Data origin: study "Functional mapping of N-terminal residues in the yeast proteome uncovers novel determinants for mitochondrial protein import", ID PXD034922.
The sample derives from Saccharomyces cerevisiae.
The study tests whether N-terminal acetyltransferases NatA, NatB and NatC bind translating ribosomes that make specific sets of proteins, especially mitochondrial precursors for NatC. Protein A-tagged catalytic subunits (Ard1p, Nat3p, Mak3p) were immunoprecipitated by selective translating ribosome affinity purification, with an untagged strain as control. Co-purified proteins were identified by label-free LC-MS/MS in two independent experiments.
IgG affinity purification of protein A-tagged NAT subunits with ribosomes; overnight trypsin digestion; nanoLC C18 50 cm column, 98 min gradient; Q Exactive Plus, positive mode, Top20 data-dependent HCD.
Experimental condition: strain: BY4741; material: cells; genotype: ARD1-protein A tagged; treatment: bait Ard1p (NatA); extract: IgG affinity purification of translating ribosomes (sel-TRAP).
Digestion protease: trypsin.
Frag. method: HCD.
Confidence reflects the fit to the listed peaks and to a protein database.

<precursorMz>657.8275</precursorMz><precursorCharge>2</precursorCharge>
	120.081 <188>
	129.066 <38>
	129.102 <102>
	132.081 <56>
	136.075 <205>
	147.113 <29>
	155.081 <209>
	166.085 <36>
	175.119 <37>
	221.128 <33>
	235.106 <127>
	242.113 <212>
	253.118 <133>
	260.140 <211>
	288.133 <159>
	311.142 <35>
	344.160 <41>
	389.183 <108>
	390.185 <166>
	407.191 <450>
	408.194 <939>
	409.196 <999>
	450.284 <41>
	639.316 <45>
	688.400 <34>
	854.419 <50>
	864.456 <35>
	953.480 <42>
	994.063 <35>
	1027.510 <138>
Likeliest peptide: TWYALDDFRK
Posterior probability: 90%
Calculated monoisotopic mass: 1313.6404 Da | Bonds covered: 4 of 9 | Observed mass: 1313.640 Da | Order taken from the database: T1-W2, A4-D7, F8-R9
Explained peaks: 120.081 -> immonium F | 129.102 -> y1-H2O | 136.075 -> immonium Y | 147.113 -> y1 | 260.140 -> a2 | 288.133 -> b2 | 450.284 -> y3 | 864.456 -> y7 | 1027.510 -> y8